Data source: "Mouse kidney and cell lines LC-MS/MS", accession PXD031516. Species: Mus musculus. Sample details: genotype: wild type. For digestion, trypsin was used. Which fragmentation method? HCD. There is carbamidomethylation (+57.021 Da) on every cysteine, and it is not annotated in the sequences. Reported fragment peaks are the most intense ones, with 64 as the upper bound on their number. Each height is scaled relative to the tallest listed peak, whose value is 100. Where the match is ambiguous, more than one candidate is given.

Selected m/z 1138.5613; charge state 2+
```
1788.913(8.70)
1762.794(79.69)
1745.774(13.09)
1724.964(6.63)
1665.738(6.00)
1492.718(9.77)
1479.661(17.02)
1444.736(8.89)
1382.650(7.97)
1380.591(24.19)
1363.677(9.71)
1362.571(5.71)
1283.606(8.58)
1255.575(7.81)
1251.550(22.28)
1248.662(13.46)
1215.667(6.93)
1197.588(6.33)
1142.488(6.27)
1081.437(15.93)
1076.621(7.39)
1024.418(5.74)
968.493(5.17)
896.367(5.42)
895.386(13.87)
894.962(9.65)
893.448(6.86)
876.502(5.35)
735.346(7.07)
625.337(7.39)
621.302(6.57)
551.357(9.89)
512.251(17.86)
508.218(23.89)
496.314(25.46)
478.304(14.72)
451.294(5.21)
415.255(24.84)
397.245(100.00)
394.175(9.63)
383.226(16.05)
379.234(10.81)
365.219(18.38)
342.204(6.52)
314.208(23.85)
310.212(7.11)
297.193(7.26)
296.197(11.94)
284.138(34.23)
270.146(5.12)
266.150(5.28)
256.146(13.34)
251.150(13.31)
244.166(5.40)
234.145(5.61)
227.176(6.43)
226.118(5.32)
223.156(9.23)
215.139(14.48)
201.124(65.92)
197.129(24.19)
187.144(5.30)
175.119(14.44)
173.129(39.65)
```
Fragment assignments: {"234.145": "y2 +SK", "394.175": "y3 +C", "508.218": "y4 +N", "621.302": "y5 +I", "735.346": "y6 +N", "1024.418": "y8 +EC", "1081.437": "y9 +G", "1251.550": "y11 +LG", "1380.591": "y12 +E", "1479.661": "y13 +V", "1665.738": "y14 +W", "1762.794": "y15 +P", "201.124": "b2 +SI", "314.208": "b3 +L", "415.255": "b4 +T", "1362.571": "y12-H2O", "1745.774": "y15-NH3", "296.197": "b3-H2O", "397.245": "b4-H2O", "496.314": "b5-H2O", "173.129": "a2", "187.144": "int LT-CO", "197.129": "int VP", "215.139": "int LT", "227.176": "int IL", "256.146": "int PW-CO", "284.138": "int PW", "342.204": "int VEL", "512.251": "int PWVE", "625.337": "int PWVEL"}
Peptide: SILTVPWVELGGECNINCSK [99%]
PTMs: only the fixed ones
Calculated monoisotopic mass: 2275.0977 Da
Precursor error: +4.5 ppm
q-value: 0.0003
From protein: Oxysterol-binding protein-related protein 9 (Osbpl9, A2A8Z1)
Protein's organism: Mus musculus
Measured neutral mass: 2275.108 Da